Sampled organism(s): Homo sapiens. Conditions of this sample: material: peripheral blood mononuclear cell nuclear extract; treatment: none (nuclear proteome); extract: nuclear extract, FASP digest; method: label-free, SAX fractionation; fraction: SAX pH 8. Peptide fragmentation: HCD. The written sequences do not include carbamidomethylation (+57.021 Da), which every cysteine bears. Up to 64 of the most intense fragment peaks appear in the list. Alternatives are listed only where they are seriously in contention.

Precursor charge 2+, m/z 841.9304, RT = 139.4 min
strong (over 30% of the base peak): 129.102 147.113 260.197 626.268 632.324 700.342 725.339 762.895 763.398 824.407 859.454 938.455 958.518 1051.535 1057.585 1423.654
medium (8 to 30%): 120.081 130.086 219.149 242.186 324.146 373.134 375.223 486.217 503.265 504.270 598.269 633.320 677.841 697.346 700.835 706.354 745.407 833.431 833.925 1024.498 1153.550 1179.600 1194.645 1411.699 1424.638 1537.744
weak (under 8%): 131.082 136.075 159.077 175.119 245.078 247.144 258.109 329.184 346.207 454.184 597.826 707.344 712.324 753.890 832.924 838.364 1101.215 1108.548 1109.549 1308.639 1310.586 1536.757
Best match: SAIGCHVVNIGAEDLK
Match probability: 0.99
Other possibilities: none
PTMs: only the fixed ones | Chemical formula: C71H119N21O24S | Error: +0.3 ppm | Matched intensity: 78% | Taxon: Homo sapiens | Measured neutral mass: 1681.846 Da | Order taken from the database: S1-A2
Matched peaks:
m/z 129.102: y1-H2O
m/z 130.086: y1-NH3
m/z 131.082: a2
m/z 147.113: y1
m/z 159.077: b2
m/z 242.186: y2-H2O
m/z 245.078: int ED
m/z 258.109: int GAE
m/z 260.197: y2
m/z 329.184: b4
m/z 373.134: int GAED
m/z 375.223: y3
m/z 454.184: int GCHV
m/z 504.270: y4
m/z 597.826: y11++
m/z 626.268: b6
m/z 632.324: y6
m/z 677.841: y12++
m/z 697.346: y13-H2O++
m/z 706.354: y13++
m/z 712.324: b14++
m/z 725.339: b7
m/z 745.407: y7
m/z 753.890: y14-H2O++
m/z 762.895: y14++
m/z 763.398: y14++ 13C
m/z 824.407: b8
m/z 832.924: precursor-H2O++
m/z 859.454: y8
m/z 938.455: b9
m/z 958.518: y9
m/z 1051.535: b10
m/z 1057.585: y10
m/z 1108.548: b11
m/z 1109.549: b11 13C
m/z 1179.600: b12
m/z 1194.645: y11
m/z 1308.639: b13
m/z 1411.699: y13
m/z 1423.654: b14
m/z 1536.757: b15